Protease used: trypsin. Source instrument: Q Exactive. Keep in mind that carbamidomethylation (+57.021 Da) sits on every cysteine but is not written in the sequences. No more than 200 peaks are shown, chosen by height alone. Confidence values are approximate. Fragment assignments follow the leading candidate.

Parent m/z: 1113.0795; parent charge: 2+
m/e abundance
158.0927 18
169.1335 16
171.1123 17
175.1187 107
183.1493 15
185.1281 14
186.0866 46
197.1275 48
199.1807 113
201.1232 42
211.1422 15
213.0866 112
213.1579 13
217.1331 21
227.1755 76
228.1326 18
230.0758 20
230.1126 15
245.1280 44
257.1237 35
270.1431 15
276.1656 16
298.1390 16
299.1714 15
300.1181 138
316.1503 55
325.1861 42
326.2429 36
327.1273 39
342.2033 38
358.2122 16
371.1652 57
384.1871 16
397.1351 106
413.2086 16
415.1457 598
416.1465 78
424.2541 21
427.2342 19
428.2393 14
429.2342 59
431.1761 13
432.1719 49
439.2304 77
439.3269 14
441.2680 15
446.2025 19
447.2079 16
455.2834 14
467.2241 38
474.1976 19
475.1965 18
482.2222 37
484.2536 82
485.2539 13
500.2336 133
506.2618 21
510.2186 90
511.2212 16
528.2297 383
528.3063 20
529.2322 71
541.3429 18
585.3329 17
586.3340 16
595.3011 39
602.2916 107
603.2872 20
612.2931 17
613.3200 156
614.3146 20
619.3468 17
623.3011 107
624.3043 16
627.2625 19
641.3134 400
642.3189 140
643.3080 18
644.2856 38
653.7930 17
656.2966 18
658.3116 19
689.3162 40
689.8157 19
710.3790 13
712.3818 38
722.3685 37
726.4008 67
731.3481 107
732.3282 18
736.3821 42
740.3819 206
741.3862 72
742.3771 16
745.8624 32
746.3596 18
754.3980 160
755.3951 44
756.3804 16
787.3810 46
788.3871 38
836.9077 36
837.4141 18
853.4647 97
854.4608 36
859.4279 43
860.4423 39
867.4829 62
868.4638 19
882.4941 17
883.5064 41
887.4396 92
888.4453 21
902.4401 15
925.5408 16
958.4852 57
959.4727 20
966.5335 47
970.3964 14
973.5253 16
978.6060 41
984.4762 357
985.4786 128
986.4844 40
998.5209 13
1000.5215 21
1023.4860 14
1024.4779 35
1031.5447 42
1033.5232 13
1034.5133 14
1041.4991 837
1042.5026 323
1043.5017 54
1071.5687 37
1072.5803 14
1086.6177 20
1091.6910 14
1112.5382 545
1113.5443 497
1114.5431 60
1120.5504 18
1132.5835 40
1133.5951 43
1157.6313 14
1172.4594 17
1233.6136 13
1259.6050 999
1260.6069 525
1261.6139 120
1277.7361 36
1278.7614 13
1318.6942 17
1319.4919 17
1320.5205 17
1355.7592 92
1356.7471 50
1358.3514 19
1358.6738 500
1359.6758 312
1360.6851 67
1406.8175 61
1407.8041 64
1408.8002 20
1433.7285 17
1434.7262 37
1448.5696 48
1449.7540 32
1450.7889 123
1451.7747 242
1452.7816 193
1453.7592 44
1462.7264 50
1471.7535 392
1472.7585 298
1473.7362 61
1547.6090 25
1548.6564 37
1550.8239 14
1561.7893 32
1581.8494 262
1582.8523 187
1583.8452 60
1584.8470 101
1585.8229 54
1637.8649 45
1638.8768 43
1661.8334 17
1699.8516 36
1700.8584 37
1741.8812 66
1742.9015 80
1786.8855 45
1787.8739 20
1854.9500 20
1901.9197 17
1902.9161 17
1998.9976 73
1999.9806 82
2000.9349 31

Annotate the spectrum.
175.1187 = y1 +R; 276.1656 = y2 +T; 439.2304 = y3 +Y; 602.2916 = y4 +Y; 984.4762 = y8; 1041.4991 = y9 +G; 1259.6050 = y11 +FA; 1358.6738 = y12 +V; 1471.7535 = y13 +L; 736.3821 = y13++; 1584.8470 = y14 +I; 1699.8516 = y15 +D; 1786.8855 = y16 +S; 1901.9197 = y17 +D; 1998.9976 = y18 +P; 227.1755 = b2 +LL; 641.3134 = b6; 754.3980 = b7 +I; 867.4829 = b8 +L; 158.0927 = y1-NH3; 1023.4860 = y9-H2O; 1024.4779 = y9-NH3; 1453.7592 = y13-H2O; 623.3011 = b6-H2O; 199.1807 = a2; 613.3200 = a6; 726.4008 = a7; 183.1493 = int LP-CO; 211.1422 = int LP; 213.0866 = int PD; 213.1579 = int LV; 298.1390 = int SDI-H2O; 300.1181 = int PDS; 316.1503 = int SDI; 326.2429 = int ILV; 342.2033 = int DIL; 415.1457 = int PDSD; 429.2342 = int SDIL; 431.1761 = int DSDI; 441.2680 = int DILV; 528.2297 = int PDSDI; 416.1465 = int PDSD isotope; 529.2322 = int PDSDI isotope; 624.3043 = b6-H2O isotope; 642.3189 = b6 isotope; 755.3951 = b7 isotope; 985.4786 = y8 isotope; 986.4844 = y8 2nd isotope; 1042.5026 = y9 isotope; 1043.5017 = y9 2nd isotope; 1260.6069 = y11 isotope; 1261.6139 = y11 2nd isotope; 1359.6758 = y12 isotope; 1360.6851 = y12 2nd isotope; 1472.7585 = y13 isotope; 1700.8584 = y15 isotope; 1787.8739 = y16 isotope; 1902.9161 = y17 isotope

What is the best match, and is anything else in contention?
LLPDSDILVFAGPGVEYYTR
Confidence in the match: 99%

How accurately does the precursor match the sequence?
We calculate m/z 1113.0781, so the error is +1.3 ppm.